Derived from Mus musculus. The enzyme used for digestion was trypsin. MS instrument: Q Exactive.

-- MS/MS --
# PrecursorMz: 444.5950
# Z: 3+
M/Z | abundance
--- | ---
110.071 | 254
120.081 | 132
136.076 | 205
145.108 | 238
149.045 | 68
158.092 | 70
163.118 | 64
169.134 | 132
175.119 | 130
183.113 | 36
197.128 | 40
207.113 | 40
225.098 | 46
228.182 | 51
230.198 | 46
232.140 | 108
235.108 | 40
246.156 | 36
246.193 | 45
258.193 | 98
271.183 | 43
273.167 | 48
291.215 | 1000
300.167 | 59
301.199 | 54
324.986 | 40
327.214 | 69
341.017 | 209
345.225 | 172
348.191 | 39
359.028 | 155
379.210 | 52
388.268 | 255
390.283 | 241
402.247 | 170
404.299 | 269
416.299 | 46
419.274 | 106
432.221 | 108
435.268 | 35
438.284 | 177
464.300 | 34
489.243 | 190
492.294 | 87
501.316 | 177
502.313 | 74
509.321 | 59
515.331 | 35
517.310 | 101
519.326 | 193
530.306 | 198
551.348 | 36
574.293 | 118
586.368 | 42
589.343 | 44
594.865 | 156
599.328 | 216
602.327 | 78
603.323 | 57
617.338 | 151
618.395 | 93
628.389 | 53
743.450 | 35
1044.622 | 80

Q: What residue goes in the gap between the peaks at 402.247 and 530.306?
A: Measured gap 128.059 versus residue mass 128.059: a match to glutamine (Q).

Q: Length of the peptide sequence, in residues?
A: Peptide length = 10 residues.

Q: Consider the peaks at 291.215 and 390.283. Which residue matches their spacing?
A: The separation is 99.068, consistent with valine (V) at residue mass 99.068.

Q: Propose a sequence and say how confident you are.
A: [iTRAQ4plex]-SLGQSPVEVK[iTRAQ4plex] (confidence 0.99)

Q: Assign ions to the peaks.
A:
- y1, 291.215
- y2, 390.283
- intact tag, 145.108
- b5-18, 599.328
- b4, 530.306
- y3, 519.326
- y3-18, 501.316
- b2, 345.225
- b3, 402.247
- b5, 617.338
- b1, 232.140
- y4, 618.395
- a4, 502.313
- b2-18, 327.214
- a5, 589.343

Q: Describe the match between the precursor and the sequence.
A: Calculation gives m/z 444.5973, hence an error of -5.1 ppm.

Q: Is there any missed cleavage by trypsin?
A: None were missed.

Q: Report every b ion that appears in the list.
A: b1, b2, b3, b4 and b5.